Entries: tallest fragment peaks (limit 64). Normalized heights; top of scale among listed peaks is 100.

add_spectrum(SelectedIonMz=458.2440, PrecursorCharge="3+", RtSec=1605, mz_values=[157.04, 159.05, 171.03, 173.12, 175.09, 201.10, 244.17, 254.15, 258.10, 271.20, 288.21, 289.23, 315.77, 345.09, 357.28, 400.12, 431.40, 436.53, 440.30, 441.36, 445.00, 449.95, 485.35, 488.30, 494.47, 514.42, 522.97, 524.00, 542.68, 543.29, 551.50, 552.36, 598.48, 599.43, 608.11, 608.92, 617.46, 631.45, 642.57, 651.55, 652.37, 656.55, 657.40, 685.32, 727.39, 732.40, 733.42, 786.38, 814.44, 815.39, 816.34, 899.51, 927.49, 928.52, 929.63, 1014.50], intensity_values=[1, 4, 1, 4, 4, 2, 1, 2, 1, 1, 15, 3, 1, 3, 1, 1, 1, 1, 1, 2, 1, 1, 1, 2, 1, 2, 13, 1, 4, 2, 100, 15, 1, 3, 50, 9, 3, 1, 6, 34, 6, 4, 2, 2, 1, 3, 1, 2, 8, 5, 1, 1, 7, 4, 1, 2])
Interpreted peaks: y1 +R at 175.09, y2 +I at 288.21, y4 +AE at 488.30, y5 +E at 617.46, y6 +D at 732.40, y9++ +GVR at 522.97, y10++ +G at 551.50, y11++ +L at 608.11, y12++ +S at 651.55, b2 +AS at 159.05, y12-H2O++ at 642.57, y6 M+1 at 733.42
Peptide: ASLGGVRDEAEIR (confidence 99%)
Matched intensity: 67%

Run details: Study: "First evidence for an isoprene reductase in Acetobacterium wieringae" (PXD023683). Experimental condition: organism: enrichment culture (Acetobacterium wieringae and Comamonas sp.); material: cells; medium: H2/bicarbonate minimal medium; treatment: no isoprene; time: 10 days. The protein sample was treated with trypsin for digestion. The measurements used Orbitrap Fusion Lumos as the mass spectrometer and HCD for fragmentation. Low-resolution MS/MS; allow 0.5 m/z on fragment masses.